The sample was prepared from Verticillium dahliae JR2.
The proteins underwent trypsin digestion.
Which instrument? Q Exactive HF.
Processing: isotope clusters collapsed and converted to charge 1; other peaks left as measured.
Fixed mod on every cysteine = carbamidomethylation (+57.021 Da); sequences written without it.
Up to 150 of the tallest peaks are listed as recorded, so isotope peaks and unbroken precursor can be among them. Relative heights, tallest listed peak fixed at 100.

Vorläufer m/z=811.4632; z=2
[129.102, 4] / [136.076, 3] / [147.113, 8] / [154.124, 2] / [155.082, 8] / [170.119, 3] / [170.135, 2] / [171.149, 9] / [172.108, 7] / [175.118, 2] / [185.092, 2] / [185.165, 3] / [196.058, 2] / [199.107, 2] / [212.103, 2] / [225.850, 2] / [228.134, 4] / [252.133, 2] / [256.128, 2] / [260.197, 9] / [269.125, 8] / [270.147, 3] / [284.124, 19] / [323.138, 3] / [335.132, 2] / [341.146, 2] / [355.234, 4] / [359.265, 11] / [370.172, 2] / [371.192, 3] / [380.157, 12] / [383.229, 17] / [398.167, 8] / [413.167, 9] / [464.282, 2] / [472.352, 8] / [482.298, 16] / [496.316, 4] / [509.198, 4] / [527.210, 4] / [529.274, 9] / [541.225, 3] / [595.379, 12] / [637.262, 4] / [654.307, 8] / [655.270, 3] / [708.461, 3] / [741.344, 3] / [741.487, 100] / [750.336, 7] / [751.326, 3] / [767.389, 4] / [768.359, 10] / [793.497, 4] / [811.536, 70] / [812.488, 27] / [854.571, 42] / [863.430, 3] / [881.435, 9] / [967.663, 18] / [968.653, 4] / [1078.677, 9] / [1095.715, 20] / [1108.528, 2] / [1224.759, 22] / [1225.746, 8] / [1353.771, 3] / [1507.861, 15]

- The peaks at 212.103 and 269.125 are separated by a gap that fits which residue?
  The difference is 57.022, which corresponds to glycine (G), residue mass 57.021.

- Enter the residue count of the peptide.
  16 residues long.

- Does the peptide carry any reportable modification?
  The answer is no.

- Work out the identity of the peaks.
  147.113 -> y_1 +K, 260.197 -> y_2 +I, 359.265 -> y_3 +V, 472.352 -> y_4 +I, 741.487 -> y_7 +PTA, 854.571 -> y_8 +I, 967.663 -> y_9 +L, 1095.715 -> y_10 +Q, 1224.759 -> y_11 +E, 1507.861 -> y_14 +PGE, 212.103 -> b_3 +GGP, 269.125 -> b_4 +G, 398.167 -> b_5 +E, 527.210 -> b_6 +E, 655.270 -> b_7 +Q, 768.359 -> b_8 +L, 881.435 -> b_9 +I, 129.102 -> y_1-H2O, 380.157 -> b_5-H2O, 509.198 -> b_6-H2O, 637.262 -> b_7-H2O, 750.336 -> b_8-H2O, 751.326 -> b_8-NH3, 863.430 -> b_9-H2O, 370.172 -> a_5, 155.082 -> int(GP), 199.107 -> int(PT), 252.133 -> int(PTA-H2O), 270.147 -> int(PTA), 284.124 -> int(PGE), 341.146 -> int(GPGE), 355.234 -> int(QLI), 371.192 -> int(EQL), 383.229 -> int(IPTA), 413.167 -> int(PGEE), 482.298 -> int(PTAIV), 541.225 -> int(PGEEQ), 595.379 -> int(PTAIVI), 654.307 -> int(PGEEQL)

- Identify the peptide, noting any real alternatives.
  GGPGEEQLIPTAIVIK
Confidence in the match: very high, 99%
Could also be: none